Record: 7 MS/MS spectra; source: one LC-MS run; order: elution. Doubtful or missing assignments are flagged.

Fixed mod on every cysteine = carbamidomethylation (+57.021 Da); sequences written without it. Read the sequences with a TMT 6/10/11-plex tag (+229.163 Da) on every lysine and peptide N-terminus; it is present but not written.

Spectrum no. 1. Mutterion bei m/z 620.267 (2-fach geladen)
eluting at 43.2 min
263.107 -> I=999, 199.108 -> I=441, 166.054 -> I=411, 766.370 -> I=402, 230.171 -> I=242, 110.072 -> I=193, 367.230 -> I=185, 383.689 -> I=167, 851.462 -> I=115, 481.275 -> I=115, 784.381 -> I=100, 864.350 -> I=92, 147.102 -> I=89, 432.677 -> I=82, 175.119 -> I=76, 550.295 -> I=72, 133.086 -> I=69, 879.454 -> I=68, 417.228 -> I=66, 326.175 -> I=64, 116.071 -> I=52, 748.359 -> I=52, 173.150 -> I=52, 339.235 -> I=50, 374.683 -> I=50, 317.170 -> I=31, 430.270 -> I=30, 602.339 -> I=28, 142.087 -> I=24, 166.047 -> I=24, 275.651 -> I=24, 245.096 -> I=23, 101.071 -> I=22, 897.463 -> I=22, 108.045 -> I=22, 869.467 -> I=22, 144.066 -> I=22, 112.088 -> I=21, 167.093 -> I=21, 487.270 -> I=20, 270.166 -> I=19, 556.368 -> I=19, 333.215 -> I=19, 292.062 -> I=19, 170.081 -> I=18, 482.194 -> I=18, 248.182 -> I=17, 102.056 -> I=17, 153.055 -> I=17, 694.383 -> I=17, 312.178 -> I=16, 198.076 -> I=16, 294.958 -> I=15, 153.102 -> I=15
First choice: HNS[Phospho]TDLPM[Oxidation], 90%; alternatively HNST[Phospho]DLPM[Oxidation], 5%
Marked peaks under the best match:
y1-CH4SO	102.056
H immonium	110.072
y1	166.054
y2-CH4SO	199.108
tag ion	230.171
y2-H2O	245.096
y2	263.107
b4-H3PO4++	326.175
a1	339.235
b1	367.230
b5-H3PO4++	383.689
b5++	432.677
b2	481.275
b3-H3PO4	550.295
b5-H3PO4	766.370
b5	864.350
b6-H3PO4	879.454

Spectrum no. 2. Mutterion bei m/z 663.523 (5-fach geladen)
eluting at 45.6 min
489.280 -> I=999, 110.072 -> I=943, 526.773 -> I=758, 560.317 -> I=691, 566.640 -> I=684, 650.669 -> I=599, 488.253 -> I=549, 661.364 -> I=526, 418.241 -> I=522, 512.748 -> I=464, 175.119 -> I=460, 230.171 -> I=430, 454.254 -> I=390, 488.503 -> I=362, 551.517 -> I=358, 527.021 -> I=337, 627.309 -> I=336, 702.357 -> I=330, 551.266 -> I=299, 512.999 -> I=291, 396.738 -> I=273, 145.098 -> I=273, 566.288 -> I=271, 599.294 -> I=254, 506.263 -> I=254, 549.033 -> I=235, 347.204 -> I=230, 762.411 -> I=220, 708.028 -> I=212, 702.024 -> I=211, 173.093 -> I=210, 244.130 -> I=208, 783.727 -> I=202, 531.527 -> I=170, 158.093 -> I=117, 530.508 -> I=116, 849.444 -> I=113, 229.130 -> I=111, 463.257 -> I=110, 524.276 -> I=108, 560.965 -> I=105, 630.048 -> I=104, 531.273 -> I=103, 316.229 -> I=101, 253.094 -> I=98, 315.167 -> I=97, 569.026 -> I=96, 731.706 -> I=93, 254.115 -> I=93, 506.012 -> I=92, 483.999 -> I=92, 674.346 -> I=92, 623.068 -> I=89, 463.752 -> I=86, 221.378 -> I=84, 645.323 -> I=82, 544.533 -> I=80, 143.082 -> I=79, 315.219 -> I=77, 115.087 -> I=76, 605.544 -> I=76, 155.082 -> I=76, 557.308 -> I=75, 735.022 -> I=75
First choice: LSRHS[Phospho]DSGSDSKHDATASSSTTAAATAR, 45%; alternatively LS[Phospho]RHSDSGSDSKHDATASSSTTAAATAR, 40%
Marked peaks under the best match:
H immonium	110.072
y1-NH3	158.093
y1	175.119
y2-NH3	229.130
tag ion	230.171
ATA internal	244.130
TAAA internal	315.167
y3	347.204
b5-H3PO4++	396.738
y4	418.241
b6-H3PO4++	454.254
y5	489.280
y6	560.317
b12+++	599.294
b10-H3PO4++	627.309
y7	661.364
y8	762.411
y9	849.444

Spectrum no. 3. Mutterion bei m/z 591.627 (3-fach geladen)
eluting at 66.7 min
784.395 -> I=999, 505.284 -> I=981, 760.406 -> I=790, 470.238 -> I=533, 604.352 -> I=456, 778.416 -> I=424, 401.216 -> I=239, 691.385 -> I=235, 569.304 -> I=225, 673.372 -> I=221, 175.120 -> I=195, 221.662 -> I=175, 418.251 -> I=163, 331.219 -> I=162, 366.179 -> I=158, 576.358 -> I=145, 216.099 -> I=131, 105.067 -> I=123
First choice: TSSVSSISQVS[Phospho]PER, 99%
Marked peaks:
y1	175.120
SQ internal	216.099
b1	331.219
y3	401.216
b2	418.251
y4-H3PO4	470.238
b3	505.284
y5-H3PO4	569.304
a4	576.358
b4	604.352
b5-H2O	673.372
b5	691.385
b6-H2O	760.406
b6	778.416
y7-H3PO4	784.395

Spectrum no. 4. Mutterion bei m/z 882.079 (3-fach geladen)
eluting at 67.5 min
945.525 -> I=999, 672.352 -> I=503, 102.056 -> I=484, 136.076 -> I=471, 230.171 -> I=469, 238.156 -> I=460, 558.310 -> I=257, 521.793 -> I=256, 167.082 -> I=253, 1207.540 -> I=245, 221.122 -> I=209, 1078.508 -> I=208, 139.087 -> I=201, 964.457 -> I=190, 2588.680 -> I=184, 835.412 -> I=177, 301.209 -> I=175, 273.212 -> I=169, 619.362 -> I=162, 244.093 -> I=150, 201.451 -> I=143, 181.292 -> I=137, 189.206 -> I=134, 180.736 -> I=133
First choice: AQENYEGGEEVS[Phospho]PPQTKDQ, 99%
Marked peaks:
E immonium	102.056
Y immonium	136.076
tag ion	230.171
y2-H2O	244.093
a1	273.212
b1	301.209
y7++	521.793
b3	558.310
y3	619.362
b4	672.352
b5	835.412
y6	945.525
b6	964.457
b8	1078.508
b9	1207.540

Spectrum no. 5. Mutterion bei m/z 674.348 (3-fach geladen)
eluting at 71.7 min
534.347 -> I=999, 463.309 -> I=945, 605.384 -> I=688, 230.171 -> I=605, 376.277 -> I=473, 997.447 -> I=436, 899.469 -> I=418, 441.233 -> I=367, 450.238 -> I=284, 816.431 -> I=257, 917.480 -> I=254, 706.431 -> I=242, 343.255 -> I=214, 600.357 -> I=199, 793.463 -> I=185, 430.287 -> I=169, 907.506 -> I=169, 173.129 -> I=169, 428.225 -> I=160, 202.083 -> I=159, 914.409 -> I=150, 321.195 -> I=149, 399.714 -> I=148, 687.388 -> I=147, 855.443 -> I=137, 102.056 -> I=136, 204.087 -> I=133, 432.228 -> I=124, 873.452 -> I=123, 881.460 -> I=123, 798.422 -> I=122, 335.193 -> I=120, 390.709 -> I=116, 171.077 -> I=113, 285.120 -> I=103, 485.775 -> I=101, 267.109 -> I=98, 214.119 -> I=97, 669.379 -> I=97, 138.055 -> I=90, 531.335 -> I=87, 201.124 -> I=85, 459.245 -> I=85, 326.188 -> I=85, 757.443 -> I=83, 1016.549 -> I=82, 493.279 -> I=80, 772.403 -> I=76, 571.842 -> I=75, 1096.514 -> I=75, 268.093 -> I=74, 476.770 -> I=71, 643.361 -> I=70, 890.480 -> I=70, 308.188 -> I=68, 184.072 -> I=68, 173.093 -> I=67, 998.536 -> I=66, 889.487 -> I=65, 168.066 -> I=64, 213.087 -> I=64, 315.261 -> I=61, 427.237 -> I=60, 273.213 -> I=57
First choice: LSTS[Phospho]SETVNSTAASK, 75%; alternatively LSTSS[Phospho]ETVNSTAASK, 20%
Marked peaks under the best match:
E immonium	102.056
TA internal	173.093
TV-CO internal	173.129
NS-H2O internal	184.072
TV internal	201.124
NS internal	202.083
VN internal	214.119
tag ion	230.171
a1	315.261
b1	343.255
y1	376.277
b2	430.287
y2	463.309
b3	531.335
y3	534.347
b4-H3PO4	600.357
y4	605.384
b5-H3PO4	687.388
y5	706.431
y6	793.463
b6-H3PO4	816.431
y7-NH3	890.480
y7	907.506
b6	914.409
b7-H3PO4	917.480
b7-H2O	997.447
b8-H3PO4	1016.549
b8-H2O	1096.514

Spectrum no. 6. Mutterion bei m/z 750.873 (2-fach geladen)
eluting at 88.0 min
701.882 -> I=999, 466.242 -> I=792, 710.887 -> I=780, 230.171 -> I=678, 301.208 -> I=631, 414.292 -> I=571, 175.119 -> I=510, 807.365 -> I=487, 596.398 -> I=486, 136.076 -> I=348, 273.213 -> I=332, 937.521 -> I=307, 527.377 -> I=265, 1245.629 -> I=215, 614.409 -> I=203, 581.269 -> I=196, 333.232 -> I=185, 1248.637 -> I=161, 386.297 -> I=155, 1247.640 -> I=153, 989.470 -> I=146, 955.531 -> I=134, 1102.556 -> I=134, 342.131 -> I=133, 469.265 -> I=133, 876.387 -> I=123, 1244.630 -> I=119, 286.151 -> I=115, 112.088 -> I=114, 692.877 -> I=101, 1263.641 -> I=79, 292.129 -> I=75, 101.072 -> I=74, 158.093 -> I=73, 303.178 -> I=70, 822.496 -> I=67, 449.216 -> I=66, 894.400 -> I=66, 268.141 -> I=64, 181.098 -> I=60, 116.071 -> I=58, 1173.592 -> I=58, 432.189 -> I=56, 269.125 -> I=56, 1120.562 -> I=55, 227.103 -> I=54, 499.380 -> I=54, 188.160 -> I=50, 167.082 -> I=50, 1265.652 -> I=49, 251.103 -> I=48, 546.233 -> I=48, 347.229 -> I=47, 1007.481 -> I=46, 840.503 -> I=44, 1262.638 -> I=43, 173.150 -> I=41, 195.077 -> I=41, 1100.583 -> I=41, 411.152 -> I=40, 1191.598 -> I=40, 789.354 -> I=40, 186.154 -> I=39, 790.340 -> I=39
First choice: ALLS[Phospho]PEDYQR, 99%
Marked peaks:
Q immonium	101.072
R-NH3 immonium	112.088
Y immonium	136.076
y1-NH3	158.093
y1	175.119
PE internal	227.103
tag ion	230.171
a1	273.213
y2-NH3	286.151
YQ internal	292.129
b1	301.208
y2	303.178
PED internal	342.131
a2	386.297
b2	414.292
y3-NH3	449.216
y3	466.242
a3	499.380
b3	527.377
y4	581.269
b4-H3PO4	596.398
p-H3PO4++	701.882
y6-H2O	789.354
y6-NH3	790.340
y6	807.365
b6-H3PO4	822.496
y7-H3PO4	876.387
b7-H3PO4	937.521
y8-H3PO4	989.470
b8-H3PO4	1100.583
y9-H3PO4	1102.556

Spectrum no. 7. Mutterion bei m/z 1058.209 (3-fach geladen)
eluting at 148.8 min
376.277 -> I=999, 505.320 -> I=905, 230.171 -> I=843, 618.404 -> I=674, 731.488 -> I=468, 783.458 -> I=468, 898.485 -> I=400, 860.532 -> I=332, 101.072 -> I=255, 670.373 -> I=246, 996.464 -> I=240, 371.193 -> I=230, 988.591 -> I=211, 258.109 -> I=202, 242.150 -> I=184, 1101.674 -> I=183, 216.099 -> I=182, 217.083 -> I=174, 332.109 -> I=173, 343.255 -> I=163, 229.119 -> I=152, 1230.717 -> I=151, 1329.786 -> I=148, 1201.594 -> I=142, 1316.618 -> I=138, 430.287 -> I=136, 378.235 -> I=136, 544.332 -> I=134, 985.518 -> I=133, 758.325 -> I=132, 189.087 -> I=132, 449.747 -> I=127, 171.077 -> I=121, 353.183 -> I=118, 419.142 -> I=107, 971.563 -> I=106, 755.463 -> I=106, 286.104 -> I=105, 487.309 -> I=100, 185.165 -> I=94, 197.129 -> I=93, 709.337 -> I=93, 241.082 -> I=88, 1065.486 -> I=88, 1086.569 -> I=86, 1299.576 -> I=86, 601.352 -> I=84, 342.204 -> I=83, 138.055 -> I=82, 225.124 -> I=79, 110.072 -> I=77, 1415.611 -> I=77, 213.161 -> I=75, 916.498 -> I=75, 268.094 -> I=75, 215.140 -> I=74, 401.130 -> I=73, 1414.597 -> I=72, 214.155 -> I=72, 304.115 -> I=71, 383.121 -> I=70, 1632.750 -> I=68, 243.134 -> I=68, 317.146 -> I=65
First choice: LSNGS[Phospho]IDSTDDTSQIVELQELLEK, 99%
Marked peaks:
Q immonium	101.072
ST-H2O internal	171.077
IV-CO internal	185.165
ST internal	189.087
IV internal	213.161
QI-CO internal	214.155
EL-CO internal	215.140
SQ internal	216.099
TD internal	217.083
EL-H2O internal	225.124
ID internal	229.119
tag ion	230.171
QI internal	242.150
EL internal	243.134
QE internal	258.109
DST-H2O internal	286.104
DST internal	304.115
TSQ internal	317.146
TDD internal	332.109
IVE internal	342.204
b1	343.255
ELQ-H2O internal	353.183
ELQ internal	371.193
y1	376.277
DSTD internal	419.142
b2	430.287
y2-H2O	487.309
y2	505.320
b3	544.332
b4	601.352
y3	618.404
b5-H3PO4	670.373
y4	731.488
b6-H3PO4	783.458
y5	860.532
b7-H3PO4	898.485
y6-NH3	971.563
b8-H3PO4	985.518
y6	988.591
b7	996.464
b8-H2O	1065.486
b9-H3PO4	1086.569
y7	1101.674
b10-H3PO4	1201.594
y8	1230.717
b10	1299.576
b11-H3PO4	1316.618
y9	1329.786
b11	1414.597
b11 M+1	1415.611
b14-H3PO4	1632.750

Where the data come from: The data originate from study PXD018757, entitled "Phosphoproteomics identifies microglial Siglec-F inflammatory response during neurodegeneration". The sample is from Mus musculus. Sample conditions: method: TMT labelled, phosphopeptide enrichment, LC-MS/MS. The sample was digested using trypsin. Fragmentation mode: HCD.